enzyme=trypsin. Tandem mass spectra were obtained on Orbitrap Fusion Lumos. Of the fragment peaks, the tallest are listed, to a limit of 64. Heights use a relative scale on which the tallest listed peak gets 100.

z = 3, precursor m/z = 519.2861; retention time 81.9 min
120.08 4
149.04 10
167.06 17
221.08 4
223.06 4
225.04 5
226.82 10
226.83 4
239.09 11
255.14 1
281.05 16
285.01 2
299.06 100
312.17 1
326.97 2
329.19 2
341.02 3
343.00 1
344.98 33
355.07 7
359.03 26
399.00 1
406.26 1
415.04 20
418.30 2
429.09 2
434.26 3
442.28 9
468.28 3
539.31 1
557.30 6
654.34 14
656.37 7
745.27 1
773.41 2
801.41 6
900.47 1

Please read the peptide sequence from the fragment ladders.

At charge 3+, a precursor m/z of 519.2861 gives a neutral mass of 1554.836 Da.

Beginning at water plus a proton (19.018), read the y ions from the C-terminus:
y? 329.19: +310.17 = an unassigned stretch
y? 442.28: +113.09 = L/I
y? 557.30: +115.02 = D
y? 656.37: +99.07 = V
MH+ minus the last y ion: 899.47 = an unassigned stretch

b-ion ladder, read starting at the N-terminus, from a single proton (1.007):
b1 468.28: +467.27 = Y with the terminal +304.21
b2 539.31: +71.03 = A
b3 654.34: +115.03 = D
b4 801.41: +147.07 = F
b5 900.47: +99.06 = V

Together the steps give (tmtpro)-YADFVVDL{310.17}, with each open stretch written as its mass. Leu and Ile weigh the same, so both are written L.

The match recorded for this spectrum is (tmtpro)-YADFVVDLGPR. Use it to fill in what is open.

310.17: GPR, 310.175 by calculation
Calculated mass 1554.837 Da; observed 1554.836 Da.

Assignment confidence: almost certain, 99%
Assignments: imm(F) at 120.08, y2-NH3 at 255.14, y3-NH3 at 312.17, y3 at 329.19, y4 at 442.28, b1 at 468.28, b2 at 539.31, y5 at 557.30, b3 at 654.34, y6 at 656.37, a4 at 773.41, b4 at 801.41, b5 at 900.47